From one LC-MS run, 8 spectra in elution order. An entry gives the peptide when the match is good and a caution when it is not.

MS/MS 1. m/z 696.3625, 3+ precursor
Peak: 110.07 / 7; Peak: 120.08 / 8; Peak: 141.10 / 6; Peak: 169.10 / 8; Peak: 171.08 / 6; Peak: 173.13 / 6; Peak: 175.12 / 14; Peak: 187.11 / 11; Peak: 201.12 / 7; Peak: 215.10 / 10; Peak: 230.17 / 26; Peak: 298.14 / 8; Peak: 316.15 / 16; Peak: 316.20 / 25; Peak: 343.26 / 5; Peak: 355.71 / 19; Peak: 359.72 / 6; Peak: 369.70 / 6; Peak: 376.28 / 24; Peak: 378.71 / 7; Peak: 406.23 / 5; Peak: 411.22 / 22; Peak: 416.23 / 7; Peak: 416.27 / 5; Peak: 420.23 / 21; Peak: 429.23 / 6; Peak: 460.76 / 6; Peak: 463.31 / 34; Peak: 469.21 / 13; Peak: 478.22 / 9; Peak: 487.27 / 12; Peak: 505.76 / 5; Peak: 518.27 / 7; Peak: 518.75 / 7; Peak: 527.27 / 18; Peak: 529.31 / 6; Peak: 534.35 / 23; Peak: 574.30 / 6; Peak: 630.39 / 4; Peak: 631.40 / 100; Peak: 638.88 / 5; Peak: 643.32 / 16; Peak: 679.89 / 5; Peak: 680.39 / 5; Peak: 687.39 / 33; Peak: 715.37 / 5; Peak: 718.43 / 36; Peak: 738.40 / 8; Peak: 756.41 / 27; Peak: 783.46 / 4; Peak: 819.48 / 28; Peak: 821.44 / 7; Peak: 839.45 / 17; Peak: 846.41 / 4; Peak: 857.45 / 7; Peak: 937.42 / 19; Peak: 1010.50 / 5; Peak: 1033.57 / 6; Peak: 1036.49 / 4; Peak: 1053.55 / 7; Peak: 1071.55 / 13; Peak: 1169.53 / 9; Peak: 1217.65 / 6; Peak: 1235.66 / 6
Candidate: [TMT6plex]-ADASS[Phospho]LTVDVTSPASK[TMT6plex] - 90%; [TMT6plex]-ADAS[Phospho]SLTVDVTSPASK[TMT6plex] - 5%
Cleavages seen: 10 of 15 | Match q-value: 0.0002 | Neutral mass: 2086.066 Da
Fragment matches (best match): y1 = 376.28, y2 = 463.31, y3 = 534.35, y4 = 631.40, y4++ = 316.20, y5 = 718.43, y5++ = 359.72, y6 = 819.48, y8 = 1033.57, b3 = 487.27, b4 = 574.30, b9 = 1169.53, b5-H3PO4 = 643.32, b6-H3PO4 = 756.41, b7-H3PO4 = 857.45, b7-H2O = 937.42, b8-H2O = 1036.49, b9-H3PO4 = 1071.55, internal PA-CO = 141.10, internal PA = 169.10, internal TV-CO = 173.13, internal VD-CO = 187.11, internal TV = 201.12, internal VD = 215.10, internal TVD-H2O = 298.14, internal TVD = 316.15, internal LTVD = 429.23, whole tag = 230.17

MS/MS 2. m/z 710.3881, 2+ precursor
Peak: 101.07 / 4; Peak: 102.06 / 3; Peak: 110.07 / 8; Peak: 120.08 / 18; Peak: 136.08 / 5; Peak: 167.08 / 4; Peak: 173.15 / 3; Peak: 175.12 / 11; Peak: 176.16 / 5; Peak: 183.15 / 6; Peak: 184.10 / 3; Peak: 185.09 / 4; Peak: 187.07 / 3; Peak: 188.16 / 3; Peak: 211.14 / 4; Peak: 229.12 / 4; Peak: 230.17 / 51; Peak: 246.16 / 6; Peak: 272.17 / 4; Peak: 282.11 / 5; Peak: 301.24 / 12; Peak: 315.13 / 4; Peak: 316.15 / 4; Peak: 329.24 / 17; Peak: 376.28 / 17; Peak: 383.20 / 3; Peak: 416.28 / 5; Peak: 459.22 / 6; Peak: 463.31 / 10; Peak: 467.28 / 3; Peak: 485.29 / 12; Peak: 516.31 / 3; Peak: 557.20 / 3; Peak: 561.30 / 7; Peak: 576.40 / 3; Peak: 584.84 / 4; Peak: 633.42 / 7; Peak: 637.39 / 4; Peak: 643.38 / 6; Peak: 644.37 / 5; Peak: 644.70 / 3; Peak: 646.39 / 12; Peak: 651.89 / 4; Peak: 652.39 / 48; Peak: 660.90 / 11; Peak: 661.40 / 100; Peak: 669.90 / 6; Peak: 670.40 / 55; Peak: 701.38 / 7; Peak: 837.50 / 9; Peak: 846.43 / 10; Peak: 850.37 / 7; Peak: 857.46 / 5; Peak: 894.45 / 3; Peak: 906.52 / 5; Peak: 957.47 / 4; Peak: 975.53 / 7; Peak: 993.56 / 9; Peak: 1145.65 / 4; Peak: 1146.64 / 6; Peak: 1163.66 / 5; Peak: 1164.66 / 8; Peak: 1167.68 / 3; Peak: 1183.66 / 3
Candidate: [TMT6plex]-VSS[Phospho]GFGLSK[TMT6plex] - 98%
Cleavages seen: 7 of 8 | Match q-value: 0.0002 | Neutral mass: 1418.762 Da
Fragment matches: y1 = 376.28, y2 = 463.31, y3 = 576.40, y4 = 633.42, y6 = 837.50, b1 = 329.24, b2 = 416.28, b7 = 957.47, y7-H3PO4 = 906.52, y8-H3PO4 = 993.56, b3-H3PO4 = 485.29, a1 = 301.24, p-H3PO4++ = 661.40, p-H2O++ = 701.38, imm(F) = 120.08, whole tag = 230.17

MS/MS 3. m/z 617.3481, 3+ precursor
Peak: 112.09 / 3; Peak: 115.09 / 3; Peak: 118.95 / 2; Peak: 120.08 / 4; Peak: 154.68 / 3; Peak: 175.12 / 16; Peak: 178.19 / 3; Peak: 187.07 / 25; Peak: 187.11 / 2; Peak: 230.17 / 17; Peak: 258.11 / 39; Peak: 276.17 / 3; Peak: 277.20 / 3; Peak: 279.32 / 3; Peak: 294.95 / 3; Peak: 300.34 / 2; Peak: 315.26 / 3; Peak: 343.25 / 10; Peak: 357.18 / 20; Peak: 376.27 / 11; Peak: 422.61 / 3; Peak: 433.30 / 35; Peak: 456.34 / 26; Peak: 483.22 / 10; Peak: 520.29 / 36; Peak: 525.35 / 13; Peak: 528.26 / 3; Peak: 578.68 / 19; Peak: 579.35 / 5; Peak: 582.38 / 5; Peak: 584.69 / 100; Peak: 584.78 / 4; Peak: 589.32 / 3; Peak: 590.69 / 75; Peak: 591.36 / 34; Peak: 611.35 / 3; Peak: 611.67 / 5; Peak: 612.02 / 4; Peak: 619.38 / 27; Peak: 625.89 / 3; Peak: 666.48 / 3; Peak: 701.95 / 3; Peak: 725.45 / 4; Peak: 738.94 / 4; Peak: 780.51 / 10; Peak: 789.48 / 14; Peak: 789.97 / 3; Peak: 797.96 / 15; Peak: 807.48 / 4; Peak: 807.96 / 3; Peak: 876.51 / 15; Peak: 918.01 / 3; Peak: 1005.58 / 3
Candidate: [TMT6plex]-LLPLNIRNS[Phospho]PFTR - 99%
Cleavages seen: 9 of 12 | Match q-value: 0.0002 | Neutral mass: 1849.022 Da
Fragment matches: y1 = 175.12, y2 = 276.17, y4 = 520.29, b1 = 343.25, b2 = 456.34, b4 = 666.48, b5 = 780.51, b7++ = 525.35, b8++ = 582.38, b11-H3PO4++ = 738.94, b12-H3PO4++ = 789.48, a1 = 315.26, p-H3PO4+++ = 584.69, p-NH3+++ = 611.67, imm(R-NH3) = 112.09, imm(F) = 120.08, whole tag = 230.17

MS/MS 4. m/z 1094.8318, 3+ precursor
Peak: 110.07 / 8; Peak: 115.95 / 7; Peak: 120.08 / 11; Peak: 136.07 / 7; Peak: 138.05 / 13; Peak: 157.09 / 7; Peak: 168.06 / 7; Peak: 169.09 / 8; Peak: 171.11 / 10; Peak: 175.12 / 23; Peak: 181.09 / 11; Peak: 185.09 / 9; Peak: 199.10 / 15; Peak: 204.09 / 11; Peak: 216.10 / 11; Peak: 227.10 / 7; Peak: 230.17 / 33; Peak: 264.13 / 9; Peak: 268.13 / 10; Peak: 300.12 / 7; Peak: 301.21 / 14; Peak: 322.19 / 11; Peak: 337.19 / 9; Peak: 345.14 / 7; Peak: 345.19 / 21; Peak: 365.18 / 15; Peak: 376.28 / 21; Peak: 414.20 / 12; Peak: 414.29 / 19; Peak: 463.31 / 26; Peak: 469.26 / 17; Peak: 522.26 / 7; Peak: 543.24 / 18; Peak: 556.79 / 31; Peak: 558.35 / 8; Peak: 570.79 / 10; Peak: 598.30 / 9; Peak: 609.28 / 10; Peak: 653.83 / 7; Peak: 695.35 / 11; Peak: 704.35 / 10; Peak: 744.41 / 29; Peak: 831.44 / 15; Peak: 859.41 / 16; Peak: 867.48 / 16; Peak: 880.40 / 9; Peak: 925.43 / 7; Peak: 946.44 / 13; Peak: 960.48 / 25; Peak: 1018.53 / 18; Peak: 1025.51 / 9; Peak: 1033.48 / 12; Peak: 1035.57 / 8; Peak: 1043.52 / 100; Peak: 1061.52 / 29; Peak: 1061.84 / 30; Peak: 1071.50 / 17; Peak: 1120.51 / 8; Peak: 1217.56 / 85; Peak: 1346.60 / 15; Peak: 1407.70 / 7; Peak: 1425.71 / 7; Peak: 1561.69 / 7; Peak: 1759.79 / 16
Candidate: [TMT6plex]-AIGSGESET[Phospho]PPSTPTSQEPSSSGGFEFFR - 90%
Cleavages seen: 18 of 28 | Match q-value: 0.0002 | Neutral mass: 3281.474 Da
Fragment matches: y2 = 322.19, y3 = 469.26, y4 = 598.30, y7 = 859.41, y8 = 946.44, y9 = 1033.48, y10 = 1120.51, y11 = 1217.56, y11++ = 609.28, y12 = 1346.60, y14 = 1561.69, y16 = 1759.79, y16++ = 880.40, y20++ = 1071.50, b1 = 301.21, b2 = 414.29, b4 = 558.35, b6 = 744.41, b7 = 831.44, b8 = 960.48, b9-H3PO4 = 1043.52, b13-H3PO4 = 1425.71, internal SQ = 216.10, internal EP = 227.10, internal PTSQ = 414.20, internal PTSQE = 543.24, imm(F) = 120.08, whole tag = 230.17

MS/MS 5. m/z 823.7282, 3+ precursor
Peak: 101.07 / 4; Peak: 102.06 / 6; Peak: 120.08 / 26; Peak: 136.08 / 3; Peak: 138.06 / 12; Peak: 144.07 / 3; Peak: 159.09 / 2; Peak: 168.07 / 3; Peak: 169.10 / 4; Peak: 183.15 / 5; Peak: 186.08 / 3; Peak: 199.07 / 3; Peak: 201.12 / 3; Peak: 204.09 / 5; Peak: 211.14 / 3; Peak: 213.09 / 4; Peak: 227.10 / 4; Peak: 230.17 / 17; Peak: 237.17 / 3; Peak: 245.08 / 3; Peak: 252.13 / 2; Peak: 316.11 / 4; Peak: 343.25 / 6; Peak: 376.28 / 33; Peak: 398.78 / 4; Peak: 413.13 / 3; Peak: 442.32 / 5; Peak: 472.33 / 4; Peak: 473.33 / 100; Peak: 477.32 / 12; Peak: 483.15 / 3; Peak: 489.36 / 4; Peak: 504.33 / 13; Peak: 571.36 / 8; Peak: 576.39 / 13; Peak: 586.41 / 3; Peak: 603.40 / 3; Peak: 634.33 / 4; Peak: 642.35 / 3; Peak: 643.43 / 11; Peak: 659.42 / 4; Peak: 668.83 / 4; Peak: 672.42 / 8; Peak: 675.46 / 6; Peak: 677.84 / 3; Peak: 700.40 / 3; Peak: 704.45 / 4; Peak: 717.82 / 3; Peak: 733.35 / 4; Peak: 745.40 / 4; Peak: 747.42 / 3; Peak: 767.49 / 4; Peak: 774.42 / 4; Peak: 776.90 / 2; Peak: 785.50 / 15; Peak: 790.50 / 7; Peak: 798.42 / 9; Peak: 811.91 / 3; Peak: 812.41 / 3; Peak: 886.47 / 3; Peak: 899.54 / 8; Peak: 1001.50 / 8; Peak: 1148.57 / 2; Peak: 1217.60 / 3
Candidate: [TMT6plex]-IVETINS[Phospho]DS[Phospho]DSEFGIPK[TMT6plex] - 35%; [TMT6plex]-IVETINSDS[Phospho]DS[Phospho]EFGIPK[TMT6plex] - 35%; [TMT6plex]-IVETINS[Phospho]DSDS[Phospho]EFGIPK[TMT6plex] - 30%
Neutral mass: 2468.163 Da
Fragment matches (best match): y1 = 376.28, y2 = 473.33, y2++ = 237.17, y3 = 586.41, y4 = 643.43, y5 = 790.50, b1 = 343.25, b2 = 442.32, b3 = 571.36, b4 = 672.42, b5 = 785.50, b6 = 899.54, b5-H2O = 767.49, internal IP-CO = 183.15, internal IP = 211.14, imm(E) = 102.06, imm(F) = 120.08, whole tag = 230.17

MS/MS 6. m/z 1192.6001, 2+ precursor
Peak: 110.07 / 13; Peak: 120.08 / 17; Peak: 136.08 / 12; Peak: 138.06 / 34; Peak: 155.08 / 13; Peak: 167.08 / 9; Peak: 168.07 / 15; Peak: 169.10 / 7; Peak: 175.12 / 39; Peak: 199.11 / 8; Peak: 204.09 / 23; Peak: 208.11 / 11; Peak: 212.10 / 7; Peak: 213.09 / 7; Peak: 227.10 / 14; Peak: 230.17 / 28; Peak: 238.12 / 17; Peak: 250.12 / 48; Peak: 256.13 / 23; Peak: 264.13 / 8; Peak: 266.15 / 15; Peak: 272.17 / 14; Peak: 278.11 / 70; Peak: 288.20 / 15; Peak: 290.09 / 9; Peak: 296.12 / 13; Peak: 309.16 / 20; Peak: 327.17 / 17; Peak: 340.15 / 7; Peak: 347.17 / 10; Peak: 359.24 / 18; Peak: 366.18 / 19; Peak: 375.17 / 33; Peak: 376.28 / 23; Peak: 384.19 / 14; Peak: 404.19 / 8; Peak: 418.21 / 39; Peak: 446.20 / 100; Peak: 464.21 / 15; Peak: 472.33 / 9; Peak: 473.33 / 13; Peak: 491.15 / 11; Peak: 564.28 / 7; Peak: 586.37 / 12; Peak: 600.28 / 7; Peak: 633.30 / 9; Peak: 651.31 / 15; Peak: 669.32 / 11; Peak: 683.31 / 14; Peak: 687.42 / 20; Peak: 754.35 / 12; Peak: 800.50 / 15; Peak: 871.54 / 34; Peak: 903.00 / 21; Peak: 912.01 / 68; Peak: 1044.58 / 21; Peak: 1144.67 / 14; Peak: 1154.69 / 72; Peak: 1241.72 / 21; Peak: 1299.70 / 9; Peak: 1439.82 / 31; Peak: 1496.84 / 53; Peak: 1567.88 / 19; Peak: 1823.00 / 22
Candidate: [Acetyl]-SS[Phospho]PPAPGTAGPTSPSVALTNLALR - 85%; [Acetyl]-S[Phospho]SPPAPGTAGPTSPSVALTNLALR - 10%
Cleavages seen: 16 of 23 | Neutral mass: 2383.186 Da
Fragment matches (best match): y1 = 175.12, y2 = 288.20, y3 = 359.24, y4 = 472.33, y5 = 586.37, y6 = 687.42, y7 = 800.50, y8 = 871.54, y11 = 1154.69, y12 = 1241.72, y14 = 1439.82, y15 = 1496.84, y16 = 1567.88, y19 = 1823.00, y19++ = 912.01, y22++ = 1044.58, b4 = 491.15, y19-H2O++ = 903.00, b3-H3PO4 = 296.12, b5-H3PO4 = 464.21, internal PGT-H2O = 238.12, internal PGT = 256.13, internal PPA = 266.15, internal APGT = 327.17, internal PGTAG = 384.19

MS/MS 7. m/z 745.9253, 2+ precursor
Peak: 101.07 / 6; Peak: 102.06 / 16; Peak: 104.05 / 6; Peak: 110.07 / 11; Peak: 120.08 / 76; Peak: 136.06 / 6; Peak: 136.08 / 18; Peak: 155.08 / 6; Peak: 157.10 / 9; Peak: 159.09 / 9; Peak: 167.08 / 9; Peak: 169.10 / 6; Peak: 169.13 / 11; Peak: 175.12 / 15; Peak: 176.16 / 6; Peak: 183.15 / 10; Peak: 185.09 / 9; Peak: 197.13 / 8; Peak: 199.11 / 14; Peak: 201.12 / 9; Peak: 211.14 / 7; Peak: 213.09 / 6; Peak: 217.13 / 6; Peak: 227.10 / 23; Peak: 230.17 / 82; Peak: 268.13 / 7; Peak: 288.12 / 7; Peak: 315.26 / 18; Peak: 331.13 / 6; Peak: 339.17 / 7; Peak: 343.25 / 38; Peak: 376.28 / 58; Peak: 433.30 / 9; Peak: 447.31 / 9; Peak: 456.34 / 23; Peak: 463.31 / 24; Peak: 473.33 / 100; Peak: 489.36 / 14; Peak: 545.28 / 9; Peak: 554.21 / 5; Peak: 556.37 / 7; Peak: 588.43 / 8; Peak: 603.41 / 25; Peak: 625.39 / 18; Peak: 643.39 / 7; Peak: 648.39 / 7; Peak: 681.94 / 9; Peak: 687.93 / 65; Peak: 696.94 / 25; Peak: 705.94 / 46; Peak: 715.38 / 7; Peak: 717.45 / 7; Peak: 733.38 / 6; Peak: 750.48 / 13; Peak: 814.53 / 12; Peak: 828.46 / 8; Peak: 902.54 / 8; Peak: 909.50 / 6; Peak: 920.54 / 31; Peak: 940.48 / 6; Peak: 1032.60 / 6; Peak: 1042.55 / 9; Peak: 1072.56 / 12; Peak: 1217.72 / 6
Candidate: [TMT6plex]-ILFFST[Phospho]PK[TMT6plex] - 85%; [TMT6plex]-ILFFS[Phospho]TPK[TMT6plex] - 10%
Cleavages seen: 6 of 7 | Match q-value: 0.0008 | Neutral mass: 1489.836 Da
Fragment matches (best match): y1 = 376.28, y2 = 473.33, b1 = 343.25, b2 = 456.34, b3 = 603.41, b4 = 750.48, y3-H3PO4 = 556.37, b6-H3PO4 = 920.54, a1 = 315.26, p-H3PO4++ = 696.94, imm(F) = 120.08, whole tag = 230.17

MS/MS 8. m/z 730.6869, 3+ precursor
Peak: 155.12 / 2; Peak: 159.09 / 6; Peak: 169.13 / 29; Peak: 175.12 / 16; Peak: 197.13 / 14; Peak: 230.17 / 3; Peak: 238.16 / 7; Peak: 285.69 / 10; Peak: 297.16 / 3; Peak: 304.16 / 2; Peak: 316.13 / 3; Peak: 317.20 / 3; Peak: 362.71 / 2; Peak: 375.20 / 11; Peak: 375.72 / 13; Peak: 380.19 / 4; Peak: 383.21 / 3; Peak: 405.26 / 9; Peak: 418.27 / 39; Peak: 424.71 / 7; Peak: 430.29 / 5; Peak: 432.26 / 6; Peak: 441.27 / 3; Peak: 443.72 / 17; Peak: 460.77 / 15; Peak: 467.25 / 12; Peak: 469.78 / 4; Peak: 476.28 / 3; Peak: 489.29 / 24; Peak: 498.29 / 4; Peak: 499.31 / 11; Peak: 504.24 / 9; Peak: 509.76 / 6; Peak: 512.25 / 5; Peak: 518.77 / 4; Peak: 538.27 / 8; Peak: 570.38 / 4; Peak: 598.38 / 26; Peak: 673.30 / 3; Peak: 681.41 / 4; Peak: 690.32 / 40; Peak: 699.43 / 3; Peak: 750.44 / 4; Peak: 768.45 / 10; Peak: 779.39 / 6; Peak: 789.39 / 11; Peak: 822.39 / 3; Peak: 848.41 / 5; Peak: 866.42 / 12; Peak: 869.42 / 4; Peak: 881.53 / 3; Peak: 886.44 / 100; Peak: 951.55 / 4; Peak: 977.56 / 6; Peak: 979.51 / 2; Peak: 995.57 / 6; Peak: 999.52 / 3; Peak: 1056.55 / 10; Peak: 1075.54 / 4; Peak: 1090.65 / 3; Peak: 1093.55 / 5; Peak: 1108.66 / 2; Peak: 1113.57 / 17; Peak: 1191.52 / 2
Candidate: [TMT6plex]-SLS[Phospho]VTS[Phospho]LGGLPVWEAER - 85%; [TMT6plex]-SLS[Phospho]VT[Phospho]SLGGLPVWEAER - 15%
Cleavages seen: 12 of 16 | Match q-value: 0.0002 | Neutral mass: 2189.039 Da
Fragment matches (best match): y1 = 175.12, y2 = 304.16, y3 = 375.20, y4 = 504.24, y5 = 690.32, y6 = 789.39, y7 = 886.44, y7++ = 443.72, y8 = 999.52, y9 = 1056.55, y10 = 1113.57, b1 = 317.20, b2 = 430.29, b9 = 1191.52, y5-NH3 = 673.30, y7-NH3 = 869.42, b3-H3PO4 = 499.31, b4-H3PO4 = 598.38, b5-H3PO4 = 699.43, b5-H2O = 779.39, b6-H3PO4 = 866.42, b7-H3PO4 = 979.51, b9-H3PO4 = 1093.55, internal PV-CO = 169.13, internal PV = 197.13, internal WE = 316.13, internal PVW = 383.21, internal PVWE = 512.25, imm(W) = 159.09, whole tag = 230.17

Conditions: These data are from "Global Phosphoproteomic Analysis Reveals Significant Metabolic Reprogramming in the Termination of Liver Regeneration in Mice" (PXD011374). Sample from Mus musculus. Conditions of this sample: material: liver; extract: phosphopeptides (IMAC enrichment). The proteins were cleaved with trypsin. Spectra from Q Exactive Plus, fragmentation method HCD.